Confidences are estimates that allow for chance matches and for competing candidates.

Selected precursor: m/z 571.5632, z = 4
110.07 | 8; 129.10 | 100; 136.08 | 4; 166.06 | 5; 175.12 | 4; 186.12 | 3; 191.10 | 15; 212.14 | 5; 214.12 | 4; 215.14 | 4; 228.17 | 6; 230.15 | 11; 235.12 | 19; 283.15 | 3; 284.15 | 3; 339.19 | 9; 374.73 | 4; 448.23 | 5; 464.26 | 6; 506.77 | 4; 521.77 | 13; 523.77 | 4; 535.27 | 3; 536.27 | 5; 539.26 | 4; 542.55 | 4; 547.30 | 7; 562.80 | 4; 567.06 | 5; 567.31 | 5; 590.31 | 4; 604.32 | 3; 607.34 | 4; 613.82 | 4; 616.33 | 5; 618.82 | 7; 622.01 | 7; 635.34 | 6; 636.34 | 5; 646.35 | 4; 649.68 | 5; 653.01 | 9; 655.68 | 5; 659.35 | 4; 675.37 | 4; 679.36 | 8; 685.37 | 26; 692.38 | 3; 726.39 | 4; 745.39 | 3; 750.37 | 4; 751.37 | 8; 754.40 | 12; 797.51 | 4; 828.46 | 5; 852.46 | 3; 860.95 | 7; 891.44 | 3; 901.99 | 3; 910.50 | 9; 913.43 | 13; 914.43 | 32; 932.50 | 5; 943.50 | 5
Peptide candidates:
  TKPHVNVGTIGHVDHGKTTLTA	99%
PTMs: none | Monoisotopic mass: 2282.2131 Da | Mass error: +4.6 ppm | Intensity explained: 33% | Bonds covered: 12 of 21 | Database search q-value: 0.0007 | Observed mass: 2282.224 Da
What each peak is: 191.10 y2+; 828.46 y8+; 943.50 y9+; 590.31 y11++; 618.82 y12++; 675.37 y13++; 754.40 y15++; 860.95 y17++; 910.50 y18++; 607.34 y18+++; 653.01 y19+++; 685.37 y20+++; 230.15 b2+; 464.26 b4+; 339.19 b6++; 745.39 y15-H2O++; 212.14 b2-H2O+; 567.06 precursor-H2O++++; 567.31 precursor-NH3++++; 448.23 int PHVN; 547.30 int PHVNV; 110.07 Imm-H

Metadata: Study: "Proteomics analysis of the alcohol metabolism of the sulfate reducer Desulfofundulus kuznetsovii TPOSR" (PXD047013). The sample is from Desulfofundulus sp. TPOSR. Recorded for this sample: strain: TPOSR (DSM 110707); genome: GCF_011393055.1; material: cells; treatment: lactate (20 mM) as electron donor; time: mid-exponential phase. The peptides result from digestion with trypsin. Instrument = Orbitrap Exploris 480; fragmentation = HCD.